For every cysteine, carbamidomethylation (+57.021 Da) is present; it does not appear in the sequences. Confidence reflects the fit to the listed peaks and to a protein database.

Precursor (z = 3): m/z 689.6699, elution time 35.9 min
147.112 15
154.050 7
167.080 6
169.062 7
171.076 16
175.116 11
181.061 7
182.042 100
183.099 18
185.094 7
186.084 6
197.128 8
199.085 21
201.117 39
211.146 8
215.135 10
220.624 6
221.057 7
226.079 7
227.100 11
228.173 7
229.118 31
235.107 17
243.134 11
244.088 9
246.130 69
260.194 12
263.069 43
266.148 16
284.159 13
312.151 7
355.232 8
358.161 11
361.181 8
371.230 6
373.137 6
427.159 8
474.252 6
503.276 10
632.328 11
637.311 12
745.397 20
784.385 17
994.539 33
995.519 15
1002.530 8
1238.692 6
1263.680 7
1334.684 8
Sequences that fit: {"DM(ox)IDLEANFEKIENELK": 0.99}
Modified residues: oxidation on M2
Monoisotopic mass: 2065.9878 Da
Precursor error: +0.0 ppm
Bonds covered: 9 of 16
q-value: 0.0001
Protein's organism: Mus musculus
Neutral mass: 2065.988 Da
Order not shown by the fragments: D1-M2, I3-E6, N8-F9, E10-K11, N14-E15
Peak labels: y1 147.112 | y2 260.194 | y4 503.276 | y5 632.328 | y6 745.397 | y8 1002.530 | y10 1263.680 | y11 1334.684 | b2 263.069 | y3-H2O 371.230 | y4-H2O++ 243.134 | b3-CH4SO 312.151

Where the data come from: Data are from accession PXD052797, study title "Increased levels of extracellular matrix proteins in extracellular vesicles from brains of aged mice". The sample was prepared from Mus musculus. The sample: strain: C57BL/6J; material: brain extracellular vesicles. The enzyme used for digestion was trypsin. Spectra from Q Exactive HF.